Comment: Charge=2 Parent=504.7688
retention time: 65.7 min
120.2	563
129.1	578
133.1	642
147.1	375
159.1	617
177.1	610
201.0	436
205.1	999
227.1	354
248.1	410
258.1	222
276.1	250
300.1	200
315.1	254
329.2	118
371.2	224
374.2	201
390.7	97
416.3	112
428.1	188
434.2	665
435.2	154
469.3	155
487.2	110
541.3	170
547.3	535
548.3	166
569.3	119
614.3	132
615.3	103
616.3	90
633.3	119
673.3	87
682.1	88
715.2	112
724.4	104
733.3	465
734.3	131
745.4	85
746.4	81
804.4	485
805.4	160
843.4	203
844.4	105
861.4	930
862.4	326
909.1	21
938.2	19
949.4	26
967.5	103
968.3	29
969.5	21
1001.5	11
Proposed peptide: FGAWLWTK
Probability: 99%
Elemental formula: C52H69N11O10
Calculated monoisotopic mass: 1007.5229 Da
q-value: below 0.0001
Neutral mass: 1007.523 Da
What each peak is:
147.1 → y1
434.2 → y3
547.3 → y4
733.3 → y5
804.4 → y6
861.4 → y7
205.1 → b2
276.1 → b3
129.1 → y1-H2O
416.3 → y3-H2O
843.4 → y7-H2O
258.1 → b3-H2O
177.1 → a2
248.1 → y2 or a3
159.1 → imm(W)
435.2 → y3 M+1
548.3 → y4 M+1
734.3 → y5 M+1
805.4 → y6 M+1

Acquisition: Digested with trypsin. Instrument used: Orbitrap Fusion. Fragmentation used: HCD. Fragment masses are of low resolution, good to about 0.5 m/z.